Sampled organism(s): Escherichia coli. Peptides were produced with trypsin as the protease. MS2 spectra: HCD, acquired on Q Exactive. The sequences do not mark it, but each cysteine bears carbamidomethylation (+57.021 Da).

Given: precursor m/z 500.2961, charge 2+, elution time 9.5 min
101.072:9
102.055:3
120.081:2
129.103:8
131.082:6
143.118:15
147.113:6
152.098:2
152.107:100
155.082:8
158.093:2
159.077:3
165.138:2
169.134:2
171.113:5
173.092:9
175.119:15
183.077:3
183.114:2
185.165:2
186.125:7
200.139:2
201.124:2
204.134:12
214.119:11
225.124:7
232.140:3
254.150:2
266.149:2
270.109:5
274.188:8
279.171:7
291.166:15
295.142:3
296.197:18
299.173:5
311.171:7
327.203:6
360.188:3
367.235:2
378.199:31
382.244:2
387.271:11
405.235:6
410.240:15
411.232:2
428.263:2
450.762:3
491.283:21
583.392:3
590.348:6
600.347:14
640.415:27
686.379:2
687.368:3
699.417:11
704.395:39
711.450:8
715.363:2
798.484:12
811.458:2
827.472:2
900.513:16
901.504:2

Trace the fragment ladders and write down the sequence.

Neutral precursor mass: 998.578 Da, from m/z 500.2961 at charge 2+.

y series, reading in from the C-terminus, initial value water plus a proton (19.018):
y1 147.113: +128.095 = K
y2 204.134: +57.021 = G
y3 291.166: +87.032 = S
y4 378.199: +87.033 = S
y5 491.283: +113.084 = L/I
y6 590.348: +99.065 = V
y7 704.395: +114.047 = N
y 900.513: +196.118 = maybe P + V; order not shown
Subtracting the last y ion from MH+: 99.07 = V

b-ion series, N-terminus onward, starting at 1.007 (a proton):
b 296.197: +295.190 = residues left unassigned
b 410.240: +114.043 = N

From these steps alone: V<gap 196.118>NVLSSGK. Each L may be isoleucine.

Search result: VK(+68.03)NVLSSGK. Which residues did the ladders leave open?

K(+68.03) accounts for the 196.118 gap (calc. 196.121).
The peptide's calculated mass is 998.576 Da.

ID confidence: firm, 99%
Fragment assignments:
* 129.103 = y_1-H2O
* 147.113 = y_1
* 186.125 = y_2-H2O
* 204.134 = y_2
* 279.171 = b_2-NH3
* 291.166 = y_3
* 296.197 = b_2
* 327.203 = internal NVL
* 360.188 = y_4-H2O
* 378.199 = y_4
* 382.244 = a_3
* 410.240 = b_3
* 450.762 = y_8 2+
* 491.283 = y_5
* 590.348 = y_6
* 686.379 = y_7-H2O
* 687.368 = y_7-NH3
* 704.395 = y_7
* 900.513 = y_8